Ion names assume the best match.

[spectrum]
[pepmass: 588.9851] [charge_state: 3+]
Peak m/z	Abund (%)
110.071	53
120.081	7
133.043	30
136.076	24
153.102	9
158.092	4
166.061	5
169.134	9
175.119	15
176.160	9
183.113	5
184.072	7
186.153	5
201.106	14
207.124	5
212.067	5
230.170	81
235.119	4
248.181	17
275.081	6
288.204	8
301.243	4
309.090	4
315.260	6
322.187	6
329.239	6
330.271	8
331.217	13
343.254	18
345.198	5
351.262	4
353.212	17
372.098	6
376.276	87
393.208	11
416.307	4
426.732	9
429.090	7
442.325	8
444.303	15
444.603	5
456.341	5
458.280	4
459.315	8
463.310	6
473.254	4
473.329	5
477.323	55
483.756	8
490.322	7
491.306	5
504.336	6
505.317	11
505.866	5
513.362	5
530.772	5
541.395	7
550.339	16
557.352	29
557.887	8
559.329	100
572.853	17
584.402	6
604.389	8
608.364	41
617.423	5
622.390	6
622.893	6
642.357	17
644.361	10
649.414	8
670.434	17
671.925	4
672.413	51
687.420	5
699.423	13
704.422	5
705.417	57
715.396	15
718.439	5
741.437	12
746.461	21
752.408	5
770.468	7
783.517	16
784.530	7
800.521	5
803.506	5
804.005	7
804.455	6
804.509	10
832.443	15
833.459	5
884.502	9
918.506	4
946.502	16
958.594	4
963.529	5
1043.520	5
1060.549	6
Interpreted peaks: 376.28: y1 +K(+229.16), 477.32: y2 +T, 608.36: y3 +M, 705.42: y4 +P, 353.21: y4++, 331.22: b1 +(+229.16)-T, 444.30: b2 +I, 559.33: b3 +D, 672.41: b4 +L, 832.44: b5 +C(+57.02), 459.32: y2-H2O, 416.31: a2, 133.04: imm C(cam), 230.17: tag ion
Peptide: (+229.16)-TIDLC(+57.02)NNPMTK(+229.16)
Reliability: 99%
Chemical formula: C69[13C]8H131N17[15N]2O23S2 | Calculated mass: 1763.9316 Da | Precursor mass error: +1.1 ppm | Intensity explained: 43% | Cleavages seen: 9 of 10 | Observed mass: 1763.933 Da

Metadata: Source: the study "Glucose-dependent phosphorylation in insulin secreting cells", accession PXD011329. The biological source of the sample is Rattus norvegicus. RIPA lysis, TCEP reduction, iodoacetamide alkylation, methanol/chloroform precipitation, trypsin/LysC digestion, TMT10plex labelling and pooling, TiO2 phosphopeptide enrichment; nano RP-LC MS/MS on an LTQ Orbitrap Elite with C18 PepMap columns. Conditions of this sample: strain: INS-1E; material: cell lysate; medium: Krebs-Ringer bicarbonate HEPES buffer; multiplexed conditions: high glucose 16.7 mM and low glucose 2.5 mM at 5, 30 and 60 min. Digest: trypsin. These spectra were measured on LTQ Orbitrap Elite.